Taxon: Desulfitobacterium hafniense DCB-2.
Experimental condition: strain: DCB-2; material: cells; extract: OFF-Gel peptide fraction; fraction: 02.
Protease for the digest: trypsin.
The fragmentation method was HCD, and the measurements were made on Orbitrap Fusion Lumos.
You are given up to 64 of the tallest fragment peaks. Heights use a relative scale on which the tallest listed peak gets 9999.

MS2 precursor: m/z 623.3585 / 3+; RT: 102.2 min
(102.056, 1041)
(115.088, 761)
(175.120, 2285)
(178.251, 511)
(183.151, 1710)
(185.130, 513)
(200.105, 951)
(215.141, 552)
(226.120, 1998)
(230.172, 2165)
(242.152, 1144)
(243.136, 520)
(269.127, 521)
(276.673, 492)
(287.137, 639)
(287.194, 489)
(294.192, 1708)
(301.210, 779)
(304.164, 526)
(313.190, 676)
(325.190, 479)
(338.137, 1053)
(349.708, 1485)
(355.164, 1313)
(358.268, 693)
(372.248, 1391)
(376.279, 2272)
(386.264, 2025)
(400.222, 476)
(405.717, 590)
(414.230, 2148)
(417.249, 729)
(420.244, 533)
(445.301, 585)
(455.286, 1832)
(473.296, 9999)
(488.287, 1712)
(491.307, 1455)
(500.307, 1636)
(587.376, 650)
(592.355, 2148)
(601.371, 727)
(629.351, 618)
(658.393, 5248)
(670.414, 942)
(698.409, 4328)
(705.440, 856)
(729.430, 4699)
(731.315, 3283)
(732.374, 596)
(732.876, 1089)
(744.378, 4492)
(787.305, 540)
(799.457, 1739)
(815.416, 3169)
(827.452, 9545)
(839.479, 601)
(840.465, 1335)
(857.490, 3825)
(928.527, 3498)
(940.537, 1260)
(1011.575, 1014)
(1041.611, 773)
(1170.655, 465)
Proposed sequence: (+229.16)-GVSPQELAQAGLALER
Match confidence: very high
Mods: a TMT 6/10/11-plex tag on the N-terminus
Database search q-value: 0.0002
Protein's organism: Desulfitobacterium hafniense
Measured neutral mass: 1867.054 Da
Residues the ladder does not order: P4-Q5
Ion assignments: 473.296 b3; 827.452 b6; 658.393 y6; 729.430 y7; 698.409 b5; 857.490 y8; 928.527 y9; 175.120 y1; 230.172 tag ion; 386.264 b2; 226.120 internal-PQ; 455.286 b3-18; 799.457 a6; 488.287 y4; 840.465 y8-17; 355.164 internal-PQE; 940.537 b7; 242.152 internal-AGL; 102.056 imm. E; 1011.575 b8; 200.105 internal-AQ; 670.414 a5; 1041.611 y10; 417.249 y3; 601.371 y5; 358.268 a2; 313.190 internal-LAQ; 287.137 y2-17; 839.479 y8-18; 445.301 a3; 215.141 internal-EL-28; 420.244 y8-18^2; 304.164 y2; 243.136 internal-EL; 185.130 internal-LA; 287.194 b1; 400.222 y3-17; 1170.655 y11